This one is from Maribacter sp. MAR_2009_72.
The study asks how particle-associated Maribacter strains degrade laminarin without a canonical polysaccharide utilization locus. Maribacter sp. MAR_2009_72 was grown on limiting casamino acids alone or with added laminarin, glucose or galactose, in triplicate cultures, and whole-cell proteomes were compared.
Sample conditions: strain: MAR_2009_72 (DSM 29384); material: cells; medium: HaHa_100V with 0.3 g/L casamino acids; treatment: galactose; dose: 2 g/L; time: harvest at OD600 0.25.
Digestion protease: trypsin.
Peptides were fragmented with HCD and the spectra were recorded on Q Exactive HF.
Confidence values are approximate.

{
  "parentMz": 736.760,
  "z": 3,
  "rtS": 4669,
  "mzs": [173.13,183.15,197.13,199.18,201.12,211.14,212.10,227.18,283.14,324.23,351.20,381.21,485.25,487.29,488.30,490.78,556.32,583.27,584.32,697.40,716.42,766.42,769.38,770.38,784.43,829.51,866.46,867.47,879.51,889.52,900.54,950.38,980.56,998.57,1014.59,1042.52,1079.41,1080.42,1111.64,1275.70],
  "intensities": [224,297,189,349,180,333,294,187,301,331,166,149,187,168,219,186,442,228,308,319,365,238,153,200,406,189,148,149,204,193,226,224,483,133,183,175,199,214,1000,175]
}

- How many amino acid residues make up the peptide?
  The peptide has 20 residues.

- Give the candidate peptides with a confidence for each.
  IAHYVLSITVPNAIVEELVK
Confidence: 0.99

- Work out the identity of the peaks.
  - 488.30: y4
- 716.42: y6
- 829.51: y7
- 900.54: y8
- 1014.59: y9
- 1111.64: y10
- 556.32: y10++
- 485.25: b4
- 584.32: b5
- 697.40: b6
- 784.43: b7
- 998.57: b9
- 766.42: b7-H2O
- 879.51: b8-H2O
- 980.56: b9-H2O
- 490.78: b9-H2O++
- 173.13: internal-LS-CO
- 197.13: internal-VP
- 201.12: internal-LS
- 212.10: internal-PN
- 283.14: internal-PNA

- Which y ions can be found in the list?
  y4, y6, y7, y8, y9 and y10.